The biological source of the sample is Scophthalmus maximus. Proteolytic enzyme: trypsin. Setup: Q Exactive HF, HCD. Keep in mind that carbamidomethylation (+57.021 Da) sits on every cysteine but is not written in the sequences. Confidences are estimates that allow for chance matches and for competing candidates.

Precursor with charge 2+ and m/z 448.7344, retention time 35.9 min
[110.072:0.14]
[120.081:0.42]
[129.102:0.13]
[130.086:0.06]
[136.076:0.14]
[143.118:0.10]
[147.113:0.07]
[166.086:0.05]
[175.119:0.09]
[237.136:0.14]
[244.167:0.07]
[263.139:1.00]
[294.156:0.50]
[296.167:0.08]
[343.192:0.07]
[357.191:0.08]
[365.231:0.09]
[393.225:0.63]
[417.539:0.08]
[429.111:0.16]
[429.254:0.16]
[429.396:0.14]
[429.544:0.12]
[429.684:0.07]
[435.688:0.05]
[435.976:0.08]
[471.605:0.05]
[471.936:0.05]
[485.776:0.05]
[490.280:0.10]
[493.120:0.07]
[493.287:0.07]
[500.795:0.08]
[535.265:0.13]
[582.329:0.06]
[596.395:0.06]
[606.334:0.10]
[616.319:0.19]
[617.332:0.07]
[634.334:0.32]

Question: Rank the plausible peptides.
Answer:
1. GVHVPGSPF - 98%

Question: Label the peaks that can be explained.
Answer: 110.072 is imm H | 120.081 is imm F | 129.102 is a2 | 166.086 is y1 | 237.136 is internal-VH | 263.139 is y2 | 294.156 is b3 | 357.191 is b8-H2O²⁺ | 365.231 is a4 | 393.225 is b4 | 490.280 is b5 | 606.334 is a7 | 616.319 is b7-H2O | 634.334 is b7